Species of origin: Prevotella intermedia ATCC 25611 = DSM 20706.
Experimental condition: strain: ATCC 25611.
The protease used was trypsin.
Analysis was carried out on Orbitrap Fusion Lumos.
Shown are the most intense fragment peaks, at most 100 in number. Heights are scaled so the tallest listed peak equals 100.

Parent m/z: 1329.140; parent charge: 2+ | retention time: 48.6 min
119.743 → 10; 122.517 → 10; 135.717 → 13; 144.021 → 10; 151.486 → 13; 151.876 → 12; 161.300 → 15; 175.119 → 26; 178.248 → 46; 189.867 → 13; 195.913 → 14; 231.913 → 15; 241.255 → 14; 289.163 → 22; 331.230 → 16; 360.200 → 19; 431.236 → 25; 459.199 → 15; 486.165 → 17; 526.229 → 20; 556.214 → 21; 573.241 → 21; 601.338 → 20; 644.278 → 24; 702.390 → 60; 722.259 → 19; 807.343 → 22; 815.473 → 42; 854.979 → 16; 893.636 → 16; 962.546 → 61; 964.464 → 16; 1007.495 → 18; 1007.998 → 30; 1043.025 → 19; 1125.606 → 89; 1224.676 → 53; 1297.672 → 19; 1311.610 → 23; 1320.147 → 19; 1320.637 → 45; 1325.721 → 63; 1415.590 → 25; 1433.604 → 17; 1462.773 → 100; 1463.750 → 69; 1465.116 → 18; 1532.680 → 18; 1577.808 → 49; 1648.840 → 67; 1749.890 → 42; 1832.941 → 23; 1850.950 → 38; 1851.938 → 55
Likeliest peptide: TGGGWNAYTTADHTVYFLTGIAANR
Probability correct: 0.99
Formula: C119H173N33O37; Intensity explained: 73%; Bonds covered: 19 of 24; Observed mass: 2656.265 Da; Residues whose order the peaks leave open: T1-W5, G20-I21
Fragment matches:
mz,ion
1462.773,y_13
1125.606,y_10
1648.840,y_15
1325.721,y_12
962.546,y_9
702.390,y_7
1851.938,y_17 iso1
1224.676,y_11
1577.808,y_14
1320.637,parent-NH3 2+
1749.890,y_16
815.473,y_8
1850.950,y_17
1007.998,y_18 2+ iso1
175.119,y_1
431.236,y_4
1415.590,b_14-H2O
644.278,b_7
1832.941,y_17-H2O
289.163,y_2
807.343,b_8
573.241,b_6
556.214,b_6-NH3
601.338,y_6
1320.147,parent-H2O 2+
360.200,y_3
1043.025,y_19 2+
1007.495,y_18 2+
1532.680,b_15
1433.604,b_14
459.199,b_5